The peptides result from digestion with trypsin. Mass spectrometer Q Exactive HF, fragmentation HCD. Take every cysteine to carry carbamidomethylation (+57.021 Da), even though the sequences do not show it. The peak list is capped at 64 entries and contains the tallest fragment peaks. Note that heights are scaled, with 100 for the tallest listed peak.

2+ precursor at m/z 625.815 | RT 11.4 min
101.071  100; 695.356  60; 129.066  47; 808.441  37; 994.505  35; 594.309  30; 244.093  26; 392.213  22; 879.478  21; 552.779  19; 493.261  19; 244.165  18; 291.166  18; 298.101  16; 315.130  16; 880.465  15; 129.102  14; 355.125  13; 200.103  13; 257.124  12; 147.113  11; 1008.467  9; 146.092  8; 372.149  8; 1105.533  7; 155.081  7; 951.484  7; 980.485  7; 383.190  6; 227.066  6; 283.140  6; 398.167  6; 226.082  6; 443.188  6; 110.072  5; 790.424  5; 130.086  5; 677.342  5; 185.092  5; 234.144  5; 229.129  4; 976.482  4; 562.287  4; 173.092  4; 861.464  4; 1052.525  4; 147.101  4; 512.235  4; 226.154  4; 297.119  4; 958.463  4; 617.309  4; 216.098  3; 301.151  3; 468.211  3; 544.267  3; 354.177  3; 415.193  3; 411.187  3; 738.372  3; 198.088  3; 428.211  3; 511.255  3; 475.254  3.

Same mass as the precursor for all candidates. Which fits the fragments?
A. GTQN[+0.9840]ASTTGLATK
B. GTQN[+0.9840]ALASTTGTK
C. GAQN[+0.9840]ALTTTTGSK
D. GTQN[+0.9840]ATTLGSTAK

Answer: C
Tally of matched b and y ions: 1 for A, 2 for B, 14 for C and 1 for D.

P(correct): 99%
Fragment ions:
  147.11 y1 +K
  234.14 y2 +S
  291.17 y3 +G
  392.21 y4 +T
  493.26 y5 +T
  594.31 y6 +T
  695.36 y7 +T
  808.44 y8 +L
  879.48 y9 +A
  994.51 y10 +N[+0.9840]
  129.07 b2 +GA
  257.12 b3 +Q
  372.15 b4 +N[+0.9840]
  443.19 b5 +A
  129.10 y1-18
  130.09 y1-17
  475.25 y5-18
  677.34 y7-18
  790.42 y8-18
  861.46 y9-18
  1105.53 y11-17
  552.78 y11-18^2+
  355.13 b4-17
  101.07 a2
  229.13 a3
  415.19 a5
  200.10 int AQ
  216.10 int QN[+0.9840]-28
  244.09 int QN[+0.9840]
  315.13 int AQN[+0.9840]
  428.21 int QN[+0.9840]AL